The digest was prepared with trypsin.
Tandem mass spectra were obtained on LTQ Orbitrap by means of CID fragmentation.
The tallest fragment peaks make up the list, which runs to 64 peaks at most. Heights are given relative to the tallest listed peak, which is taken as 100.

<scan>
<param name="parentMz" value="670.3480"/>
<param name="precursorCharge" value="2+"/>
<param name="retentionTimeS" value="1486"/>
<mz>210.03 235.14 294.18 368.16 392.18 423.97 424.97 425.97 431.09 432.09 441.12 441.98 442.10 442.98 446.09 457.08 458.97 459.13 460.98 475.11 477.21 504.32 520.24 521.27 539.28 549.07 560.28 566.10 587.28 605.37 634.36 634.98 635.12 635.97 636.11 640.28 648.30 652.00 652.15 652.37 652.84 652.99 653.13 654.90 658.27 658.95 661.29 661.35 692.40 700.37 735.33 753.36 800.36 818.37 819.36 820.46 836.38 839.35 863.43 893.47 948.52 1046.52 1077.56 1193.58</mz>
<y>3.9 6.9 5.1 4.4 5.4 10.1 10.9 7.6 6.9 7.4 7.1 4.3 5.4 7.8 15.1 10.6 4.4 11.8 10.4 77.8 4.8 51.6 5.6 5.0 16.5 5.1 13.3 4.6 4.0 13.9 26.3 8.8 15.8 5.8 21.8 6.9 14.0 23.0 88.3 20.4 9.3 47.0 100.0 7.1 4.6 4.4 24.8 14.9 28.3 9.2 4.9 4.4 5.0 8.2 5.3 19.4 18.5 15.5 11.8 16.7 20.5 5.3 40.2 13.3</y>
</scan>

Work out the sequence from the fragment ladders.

From precursor m/z 670.3480 and charge 2+, the neutral mass comes to 1338.681 Da.

y series, C-terminal residue first, counted from water plus a proton (19.018):
y2 294.18: +275.16 = a gap consistent with F + K
y4 504.32: +210.14 = a gap consistent with L/I + P
y5 605.37: +101.05 = T
y6 692.40: +87.03 = S
y7 820.46: +128.06 = Q
y8 948.52: +128.06 = Q
y9 1077.56: +129.04 = E
MH+ exceeds the last y ion by 262.13, corresponding to a gap consistent with V + Y

In the b series, reading runs from the N-terminus and begins at a proton (1.007):
b 392.18: +391.17 = residues left unassigned
b 520.24: +128.06 = Q
b 648.30: +128.06 = Q
b 735.33: +87.03 = S
b 836.38: +101.05 = T
b 1046.52: +210.14 = a gap consistent with L/I + P
b 1193.58: +147.06 = F
Beyond the last b ion, up to the whole peptide (MH+, less water): 128.10 = K

These steps get as far as <262.13>EQQST<210.14>FK, leaving the gaps open.

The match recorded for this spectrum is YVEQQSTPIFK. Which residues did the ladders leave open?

- YV: calculated 262.132, observed 262.13
- PI: calculated 210.137, observed 210.14
Calculated mass 1338.682 Da; observed 1338.681 Da.

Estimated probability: 0.99
Fragment annotation:
| m/z | ion |
|---|---|
| 504.32 | y4+ |
| 1077.56 | y9+ |
| 692.40 | y6+ |
| 948.52 | y8+ |
| 820.46 | y7+ |
| 836.38 | b7+ |
| 539.28 | y9++ |
| 661.35 | precursor-H2O++ |
| 648.30 | b5+ |
| 605.37 | y5+ |
| 1193.58 | b10+ |
| 818.37 | b7-H2O+ |
| 235.14 | a2+ |
| 520.24 | b4+ |
| 392.18 | b3+ |
| 1046.52 | b9+ |
| 819.36 | b7-NH3+ |
| 294.18 | y2+ |
| 735.33 | b6+ |